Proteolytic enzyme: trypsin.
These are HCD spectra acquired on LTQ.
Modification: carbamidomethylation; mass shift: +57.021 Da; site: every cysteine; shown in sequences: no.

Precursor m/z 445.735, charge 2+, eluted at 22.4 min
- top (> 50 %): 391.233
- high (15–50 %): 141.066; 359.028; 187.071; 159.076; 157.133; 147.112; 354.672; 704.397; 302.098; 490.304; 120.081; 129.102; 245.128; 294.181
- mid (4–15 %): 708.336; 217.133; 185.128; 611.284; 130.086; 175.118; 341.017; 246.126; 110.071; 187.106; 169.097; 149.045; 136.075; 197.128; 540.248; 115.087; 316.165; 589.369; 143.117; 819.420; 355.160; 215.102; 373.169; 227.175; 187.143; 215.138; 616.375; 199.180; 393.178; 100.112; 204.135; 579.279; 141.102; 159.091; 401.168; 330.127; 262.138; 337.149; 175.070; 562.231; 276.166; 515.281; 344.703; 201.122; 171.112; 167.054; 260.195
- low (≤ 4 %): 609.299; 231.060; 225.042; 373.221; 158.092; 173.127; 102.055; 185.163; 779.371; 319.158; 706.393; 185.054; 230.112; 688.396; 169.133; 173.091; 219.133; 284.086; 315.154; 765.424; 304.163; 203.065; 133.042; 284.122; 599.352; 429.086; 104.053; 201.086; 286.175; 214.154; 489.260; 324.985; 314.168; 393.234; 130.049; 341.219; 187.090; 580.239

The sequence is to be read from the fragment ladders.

A neutral mass of 889.455 Da follows from the precursor at m/z 445.735 with charge 2+.

Reading the y ions from the C-terminus, with water plus a proton (19.018) as the start:
y1 147.112: +128.094 = K
y2 294.181: +147.069 = F
y3 391.233: +97.052 = P
y4 490.304: +99.071 = V
y5 589.369: +99.065 = V
y6 704.397: +115.028 = D
y7 819.420: +115.023 = D
From the final y ion to the full peptide (MH+): 71.04 = A

b series (read from the N-terminus; start 1.007, a proton):
b 187.071: +186.064 = a gap, perhaps W, or A + D, or E + G
b 302.098: +115.027 = D
b 401.168: +99.070 = V

With a calculated mass of 889.455 Da, ADDVVPFK is the matched peptide.

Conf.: very high, 99%
Annotation: 120.081 is F immonium; 129.102 is y1-H2O; 130.086 is y1-NH3; 147.112 is y1; 159.076 is a2; 187.071 is b2; 284.086 is b3-H2O; 294.181 is y2; 302.098 is b3; 314.168 is internal DVV; 330.127 is internal DDV; 373.169 is a4; 373.221 is y3-H2O; 391.233 is y3; 401.168 is b4; 490.304 is y4; 579.279 is b6-H2O; 589.369 is y5; 704.397 is y6; 819.420 is y7